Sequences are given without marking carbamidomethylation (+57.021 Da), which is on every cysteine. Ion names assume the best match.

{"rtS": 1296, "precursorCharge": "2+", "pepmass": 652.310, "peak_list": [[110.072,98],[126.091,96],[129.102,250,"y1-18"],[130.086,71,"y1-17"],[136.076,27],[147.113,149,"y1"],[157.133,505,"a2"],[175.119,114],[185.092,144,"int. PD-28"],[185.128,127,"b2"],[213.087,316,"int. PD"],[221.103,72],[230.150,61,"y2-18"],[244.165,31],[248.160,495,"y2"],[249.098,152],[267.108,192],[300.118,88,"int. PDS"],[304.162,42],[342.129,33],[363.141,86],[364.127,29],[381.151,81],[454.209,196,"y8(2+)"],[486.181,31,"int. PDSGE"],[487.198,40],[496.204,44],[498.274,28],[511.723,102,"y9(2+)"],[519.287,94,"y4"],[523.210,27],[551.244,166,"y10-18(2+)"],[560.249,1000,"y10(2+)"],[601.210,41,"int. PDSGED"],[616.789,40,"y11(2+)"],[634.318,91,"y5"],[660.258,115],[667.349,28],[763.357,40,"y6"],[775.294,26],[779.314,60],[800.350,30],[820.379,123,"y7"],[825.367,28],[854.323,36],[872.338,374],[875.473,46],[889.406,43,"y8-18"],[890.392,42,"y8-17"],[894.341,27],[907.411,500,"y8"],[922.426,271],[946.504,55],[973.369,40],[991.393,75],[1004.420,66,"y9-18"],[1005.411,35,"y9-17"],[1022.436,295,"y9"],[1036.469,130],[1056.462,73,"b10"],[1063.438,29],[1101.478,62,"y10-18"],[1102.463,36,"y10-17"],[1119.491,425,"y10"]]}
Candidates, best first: {"ALPDSGEDRDTK": 0.99}
Intensity explained: 69%; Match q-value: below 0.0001; Protein match: Striatin (STRN, O43815); Position in protein: 271-282; Order not fixed by the main ion series: R9-D10

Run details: In terms of species, the sample is from Homo sapiens. Recorded for this sample: strain: VCaP; material: prostate cancer cell line. Enzyme: trypsin. These are HCD spectra acquired on Q Exactive Plus.